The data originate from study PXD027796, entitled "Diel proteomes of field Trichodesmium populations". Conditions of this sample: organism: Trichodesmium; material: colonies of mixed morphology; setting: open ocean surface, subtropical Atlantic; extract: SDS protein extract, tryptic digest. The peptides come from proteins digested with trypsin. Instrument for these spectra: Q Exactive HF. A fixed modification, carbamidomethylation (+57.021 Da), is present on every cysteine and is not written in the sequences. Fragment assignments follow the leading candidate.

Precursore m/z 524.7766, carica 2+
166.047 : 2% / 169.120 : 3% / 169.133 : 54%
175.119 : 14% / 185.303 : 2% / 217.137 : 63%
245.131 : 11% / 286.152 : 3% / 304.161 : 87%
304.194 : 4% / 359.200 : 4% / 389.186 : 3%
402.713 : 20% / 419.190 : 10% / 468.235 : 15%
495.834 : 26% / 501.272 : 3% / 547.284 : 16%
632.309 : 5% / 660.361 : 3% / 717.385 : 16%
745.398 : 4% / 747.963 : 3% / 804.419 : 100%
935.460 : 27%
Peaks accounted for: [(175.119, "y1"), (217.137, "a2"), (245.131, "b2"), (286.152, "y2-H2O"), (304.161, "y2"), (359.200, "y6²⁺"), (389.186, "b4"), (402.713, "y7²⁺"), (419.190, "y3"), (468.235, "y8²⁺"), (547.284, "y4"), (660.361, "y5"), (717.385, "y6"), (745.398, "b7"), (804.419, "y7"), (935.460, "y8")]
Possible sequences:
#1 IMSGIKDER - near certain, 99%
Modifications: none | Calculated monoisotopic mass: 1047.5383 Da | Precursor mass error: +0.3 ppm | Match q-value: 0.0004 | Precursor neutral mass: 1047.539 Da | Residues whose order the peaks leave open: none